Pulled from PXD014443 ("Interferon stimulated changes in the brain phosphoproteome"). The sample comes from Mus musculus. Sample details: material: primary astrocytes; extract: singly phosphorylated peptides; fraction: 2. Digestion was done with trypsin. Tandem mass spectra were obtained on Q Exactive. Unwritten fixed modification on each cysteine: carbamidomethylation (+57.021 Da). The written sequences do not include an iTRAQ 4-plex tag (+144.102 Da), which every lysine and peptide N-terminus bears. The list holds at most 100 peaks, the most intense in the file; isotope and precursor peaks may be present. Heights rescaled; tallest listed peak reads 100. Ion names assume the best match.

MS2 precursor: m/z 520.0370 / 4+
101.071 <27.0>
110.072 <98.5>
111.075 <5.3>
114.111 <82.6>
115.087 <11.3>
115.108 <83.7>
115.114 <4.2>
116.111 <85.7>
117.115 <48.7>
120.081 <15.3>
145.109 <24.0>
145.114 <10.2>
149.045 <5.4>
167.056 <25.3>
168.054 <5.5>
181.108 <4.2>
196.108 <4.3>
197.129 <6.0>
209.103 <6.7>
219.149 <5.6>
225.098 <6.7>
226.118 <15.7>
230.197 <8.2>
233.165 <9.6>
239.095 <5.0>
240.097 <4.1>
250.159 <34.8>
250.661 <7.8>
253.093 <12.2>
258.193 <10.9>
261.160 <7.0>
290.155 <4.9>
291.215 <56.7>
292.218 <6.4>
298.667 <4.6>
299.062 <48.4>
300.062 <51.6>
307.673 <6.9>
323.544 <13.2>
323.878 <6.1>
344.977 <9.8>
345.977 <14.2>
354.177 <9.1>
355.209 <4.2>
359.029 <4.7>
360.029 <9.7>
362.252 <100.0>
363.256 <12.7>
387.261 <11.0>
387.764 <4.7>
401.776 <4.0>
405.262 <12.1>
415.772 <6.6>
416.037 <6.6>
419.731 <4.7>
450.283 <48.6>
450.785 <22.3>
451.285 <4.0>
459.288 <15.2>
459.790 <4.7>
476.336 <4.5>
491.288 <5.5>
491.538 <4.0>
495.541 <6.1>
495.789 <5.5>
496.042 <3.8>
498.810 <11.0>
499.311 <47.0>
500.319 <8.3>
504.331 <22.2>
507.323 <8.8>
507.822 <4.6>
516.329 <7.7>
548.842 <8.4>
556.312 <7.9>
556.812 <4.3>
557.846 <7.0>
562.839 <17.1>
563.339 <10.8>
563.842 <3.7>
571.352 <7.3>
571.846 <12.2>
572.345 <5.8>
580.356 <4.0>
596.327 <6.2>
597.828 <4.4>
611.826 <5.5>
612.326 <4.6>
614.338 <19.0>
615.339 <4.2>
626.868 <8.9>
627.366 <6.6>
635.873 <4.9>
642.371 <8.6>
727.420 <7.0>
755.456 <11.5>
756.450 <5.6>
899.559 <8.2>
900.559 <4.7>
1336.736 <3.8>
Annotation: 101.07 is Imm-Q; 110.07 is Imm-H; 111.08 is Imm-H+i; 114.11 is reporter ion; 115.11 is reporter ion; 115.11 is reporter ion; 116.11 is reporter ion; 117.12 is reporter ion; 120.08 is Imm-F; 145.11 is whole tag; 181.11 is HA-28 internal; 209.10 is HA internal; 225.10 is DH-28 internal; 226.12 is PQ internal; 230.20 is a1; 250.16 is y3(2+); 250.66 is y3(2+)+i; 253.09 is DH internal; 258.19 is b1; 291.22 is y1; 292.22 is y1+i; 298.67 is y4-18(2+); 307.67 is y4(2+); 354.18 is PQQ internal; 355.21 is y5-18(2+); 362.25 is y2; 363.26 is y2+i; 387.26 is b5(2+); 387.76 is b5(2+)+i; 405.26 is b2; 415.77 is b6(2+); 419.73 is y6-17(2+); 450.28 is b7-98(2+); 450.79 is b7-98(2+)+i; 451.29 is b7-98(2+)+2i; 476.34 is a3; 495.54 is p-98(4+); 495.79 is p-98(4+)+i; 496.04 is p-98(4+)+2i; 498.81 is b8-98(2+); 499.31 is y3; 500.32 is y3+i; 504.33 is b3; 516.33 is FVIR internal; 562.84 is b9-98(2+); 563.34 is b9-98(2+)+i; 563.84 is b9-98(2+)+2i; 596.33 is y4-18; 611.83 is b9(2+); 612.33 is b9(2+)+i; 614.34 is y4; 615.34 is y4+i; 626.87 is b10-98(2+); 627.37 is b10-98(2+)+i; 727.42 is y5; 899.56 is b7-98; 900.56 is b7-98+i
Ranked matches: {"LFVIRGS[Phospho]PQQIDHAK": "99%"}
Mods: phosphorylation on S7
Protein match: Far upstream element-binding protein 2 (Khsrp, Q3U0V1)
Protein positions: 475-489
Organism: Mus musculus
Measured neutral mass: 2076.119 Da